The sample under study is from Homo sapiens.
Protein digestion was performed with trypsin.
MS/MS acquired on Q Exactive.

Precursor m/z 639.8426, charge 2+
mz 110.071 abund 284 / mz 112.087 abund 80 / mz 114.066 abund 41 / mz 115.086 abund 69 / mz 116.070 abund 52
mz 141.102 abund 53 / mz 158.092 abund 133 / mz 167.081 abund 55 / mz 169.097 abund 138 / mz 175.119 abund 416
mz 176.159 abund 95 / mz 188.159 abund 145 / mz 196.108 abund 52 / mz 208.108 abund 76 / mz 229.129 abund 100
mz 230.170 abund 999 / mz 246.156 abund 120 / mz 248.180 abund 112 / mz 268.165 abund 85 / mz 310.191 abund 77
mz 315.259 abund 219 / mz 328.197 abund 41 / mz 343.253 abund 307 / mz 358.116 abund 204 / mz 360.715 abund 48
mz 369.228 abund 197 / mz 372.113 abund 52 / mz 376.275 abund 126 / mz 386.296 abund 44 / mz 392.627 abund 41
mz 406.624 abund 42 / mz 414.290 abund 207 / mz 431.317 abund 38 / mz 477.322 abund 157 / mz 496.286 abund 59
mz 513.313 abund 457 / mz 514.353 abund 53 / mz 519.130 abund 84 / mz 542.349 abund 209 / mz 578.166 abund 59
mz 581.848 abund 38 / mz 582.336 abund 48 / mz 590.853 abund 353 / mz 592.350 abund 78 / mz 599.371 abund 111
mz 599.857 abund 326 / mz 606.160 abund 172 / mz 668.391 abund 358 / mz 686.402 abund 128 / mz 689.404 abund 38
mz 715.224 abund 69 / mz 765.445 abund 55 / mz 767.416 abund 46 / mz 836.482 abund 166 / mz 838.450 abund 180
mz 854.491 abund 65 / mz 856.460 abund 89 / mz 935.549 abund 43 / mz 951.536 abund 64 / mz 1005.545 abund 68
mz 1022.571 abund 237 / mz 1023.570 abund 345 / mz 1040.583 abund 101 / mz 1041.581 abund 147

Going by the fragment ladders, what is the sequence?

A neutral mass of 1277.671 Da follows from the precursor at m/z 639.8426 with charge 2+.

y-ion ladder, read starting at the C-terminus, from H2O plus a proton (19.018):
y1 175.119: +156.101 = R
y2 246.156: +71.037 = A
y 513.313: +267.157 = a stretch that the mass alone does not identify
From the end of the y ladder to the whole peptide (MH+): 765.36 = a stretch that the mass alone does not identify

b ladder (N-terminus first), start = proton (1.007):
b1 343.253: +342.246 = L/I with the terminal +229.16
b2 414.290: +71.037 = A
b3 542.349: +128.059 = Q
b4 599.371: +57.022 = G

From b 599.371, y 513.313 and the neutral mass: 167.00 = S(+79.97)

These steps get as far as [TMT6plex]-LAQGS[Phospho][267.157]AR, leaving the gaps open. L = Leu or Ile.

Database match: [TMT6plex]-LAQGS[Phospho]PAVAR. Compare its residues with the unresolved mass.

267.157 = PAV (calculated 267.158)
The whole peptide comes to 1277.670 Da, against 1277.671 measured.

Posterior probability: 0.99
Explained peaks: 112.087 = imm R-NH3 | 141.102 = internal PA-CO | 158.092 = y1-NH3 | 169.097 = internal PA | 175.119 = y1 | 229.129 = y2-NH3 | 230.170 = intact tag | 246.156 = y2 | 268.165 = internal PAV | 315.259 = a1 | 328.197 = y3-NH3 | 343.253 = b1 | 386.296 = a2 | 414.290 = b2 | 496.286 = y5-NH3 | 513.313 = y5 | 514.353 = a3 | 542.349 = b3 | 590.853 = precursor-H3PO4(2+) | 599.371 = b4 | 668.391 = b5-H3PO4 | 765.445 = b6-H3PO4 | 767.416 = y8-H3PO4 | 836.482 = b7-H3PO4 | 838.450 = y9-H3PO4 | 935.549 = b8-H3PO4